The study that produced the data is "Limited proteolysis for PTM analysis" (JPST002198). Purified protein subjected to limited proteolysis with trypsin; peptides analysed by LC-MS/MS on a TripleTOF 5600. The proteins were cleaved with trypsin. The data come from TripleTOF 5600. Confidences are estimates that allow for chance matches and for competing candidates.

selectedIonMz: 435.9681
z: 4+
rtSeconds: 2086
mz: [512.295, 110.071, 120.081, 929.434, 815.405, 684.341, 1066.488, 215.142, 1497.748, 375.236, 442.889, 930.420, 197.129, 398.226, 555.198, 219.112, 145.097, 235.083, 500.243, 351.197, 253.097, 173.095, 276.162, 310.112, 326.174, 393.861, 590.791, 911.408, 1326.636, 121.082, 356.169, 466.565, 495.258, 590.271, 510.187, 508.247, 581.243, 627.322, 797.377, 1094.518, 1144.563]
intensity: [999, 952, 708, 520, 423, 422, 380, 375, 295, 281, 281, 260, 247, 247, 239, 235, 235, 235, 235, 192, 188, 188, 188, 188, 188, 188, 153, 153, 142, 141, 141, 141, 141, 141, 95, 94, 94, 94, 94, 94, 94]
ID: ELTAFLHNMGDHVTR
Confidence: almost certain
Formula: C75H117N23O23S | Error: +1.1 ppm | Backbone bonds with an ion: 11 of 14 | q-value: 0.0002 | Source protein: Beta-lactamase (blaTEM-1, Q4AE67) | Residues: 145-159 | Taxon: Escherichia coli | Precursor neutral mass: 1739.843 Da
Marked peaks: 110.071 Imm-H | 120.081 Imm-F | 215.142 a2 | 219.112 internal AF | 276.162 y2 | 326.174 b3-H2O | 356.169 y9 3+ | 375.236 y3 | 393.861 y10 3+ | 442.889 y11 3+ | 466.565 y12 3+ | 495.258 y4-NH3 | 500.243 y13 3+ | 512.295 y4 | 627.322 y5 | 684.341 y6 | 797.377 y7-H2O | 911.408 y8-H2O | 929.434 y8 | 1066.488 y9 | 1326.636 y11